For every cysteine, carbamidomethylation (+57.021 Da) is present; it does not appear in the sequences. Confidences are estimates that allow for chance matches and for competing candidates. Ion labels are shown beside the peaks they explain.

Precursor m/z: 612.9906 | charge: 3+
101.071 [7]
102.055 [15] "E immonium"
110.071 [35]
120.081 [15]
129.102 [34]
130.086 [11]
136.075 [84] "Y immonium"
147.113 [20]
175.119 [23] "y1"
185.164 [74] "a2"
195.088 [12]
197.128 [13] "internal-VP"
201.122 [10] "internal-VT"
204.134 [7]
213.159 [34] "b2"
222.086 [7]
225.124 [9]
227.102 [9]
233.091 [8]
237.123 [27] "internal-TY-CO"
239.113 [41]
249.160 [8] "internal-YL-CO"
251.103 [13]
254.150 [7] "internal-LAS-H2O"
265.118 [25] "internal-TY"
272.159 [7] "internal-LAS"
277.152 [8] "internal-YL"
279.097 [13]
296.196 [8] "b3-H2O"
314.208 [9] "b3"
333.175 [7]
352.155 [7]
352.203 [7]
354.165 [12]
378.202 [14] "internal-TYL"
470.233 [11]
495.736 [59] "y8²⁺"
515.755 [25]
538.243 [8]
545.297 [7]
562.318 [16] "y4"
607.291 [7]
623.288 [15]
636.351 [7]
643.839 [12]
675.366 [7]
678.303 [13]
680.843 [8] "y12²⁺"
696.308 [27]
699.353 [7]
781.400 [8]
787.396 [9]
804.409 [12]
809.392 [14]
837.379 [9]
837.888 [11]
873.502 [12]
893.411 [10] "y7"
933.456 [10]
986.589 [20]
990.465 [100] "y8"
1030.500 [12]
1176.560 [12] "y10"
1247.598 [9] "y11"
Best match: LVTYLASVPSEDVCKR
Chance of being right: 0.99
Other candidates: none
Molecular formula: C80H133N21O26S | Precursor mass error: +2.6 ppm | Matched intensity: 52% | Backbone bonds with an ion: 9 of 15 | Observed mass: 1835.950 Da | Order not shown by the fragments: L1-V2, S7-V8, S10-D12, V13-K15

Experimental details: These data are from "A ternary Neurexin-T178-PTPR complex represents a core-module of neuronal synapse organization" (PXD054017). Organisms in this study: Mus musculus and Rattus norvegicus. Proteolytic enzyme: trypsin. The technique used to fragment the peptides was HCD.